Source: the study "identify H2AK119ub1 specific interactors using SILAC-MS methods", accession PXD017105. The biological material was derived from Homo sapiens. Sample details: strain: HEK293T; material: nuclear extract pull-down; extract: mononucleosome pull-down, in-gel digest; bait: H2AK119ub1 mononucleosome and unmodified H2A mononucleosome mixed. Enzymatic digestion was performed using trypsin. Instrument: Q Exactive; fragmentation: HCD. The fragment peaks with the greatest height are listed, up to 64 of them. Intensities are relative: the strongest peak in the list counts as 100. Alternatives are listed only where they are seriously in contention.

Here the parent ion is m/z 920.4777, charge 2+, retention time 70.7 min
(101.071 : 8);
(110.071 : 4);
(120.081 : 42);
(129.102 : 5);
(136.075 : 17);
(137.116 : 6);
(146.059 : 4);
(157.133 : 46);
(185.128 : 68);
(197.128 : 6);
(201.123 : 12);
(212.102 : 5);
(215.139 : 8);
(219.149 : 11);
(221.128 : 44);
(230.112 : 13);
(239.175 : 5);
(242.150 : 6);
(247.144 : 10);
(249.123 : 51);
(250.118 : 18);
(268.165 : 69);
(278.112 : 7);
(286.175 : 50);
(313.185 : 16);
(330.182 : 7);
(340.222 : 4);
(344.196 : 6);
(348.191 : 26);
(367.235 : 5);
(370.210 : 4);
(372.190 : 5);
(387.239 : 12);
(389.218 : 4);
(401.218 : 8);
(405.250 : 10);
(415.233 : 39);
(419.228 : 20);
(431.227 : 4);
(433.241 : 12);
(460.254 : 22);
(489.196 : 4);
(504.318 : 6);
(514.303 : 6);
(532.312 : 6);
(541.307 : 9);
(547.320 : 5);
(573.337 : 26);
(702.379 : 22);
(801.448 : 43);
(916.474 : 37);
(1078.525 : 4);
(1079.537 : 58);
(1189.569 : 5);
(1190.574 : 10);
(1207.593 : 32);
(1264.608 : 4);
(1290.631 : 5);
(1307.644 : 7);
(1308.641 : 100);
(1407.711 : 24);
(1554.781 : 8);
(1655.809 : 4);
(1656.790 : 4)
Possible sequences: {"AITFVTQYDVELFQR[Label:13C(6)15N(4)]": "firm"}
Modifications: a heavy SILAC label on R15
Formula: C79[13C]6H128N16[15N]4O25
Matched intensity: 85%
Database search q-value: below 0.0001
Organism: Homo sapiens
Observed mass: 1838.941 Da
Order not fixed by the main ion series: A1-I2, Q14-R15
Assignments:
101.071	Q immonium
120.081	F immonium
136.075	Y immonium
157.133	a(2)
185.128	b(2)
197.128	int IT-H2O
201.123	int VT
212.102	int TQ-H2O
215.139	int IT
219.149	int FV-CO
221.128	int TF-CO
230.112	int TQ
247.144	int FV
249.123	int TF
268.165	b(3)-H2O
286.175	b(3)
313.185	y(2)
330.182	int TFV-H2O
348.191	int TFV
389.218	int LFQ
405.250	a(4)
415.233	b(4)-H2O
433.241	b(4)
460.254	y(3)
504.318	a(5)
514.303	b(5)-H2O
532.312	b(5)
573.337	y(4)
702.379	y(5)
801.448	y(6)
916.474	y(7)
1079.537	y(8)
1190.574	y(9)-NH3
1207.593	y(9)
1290.631	y(10)-H2O
1308.641	y(10)
1407.711	y(11)
1554.781	y(12)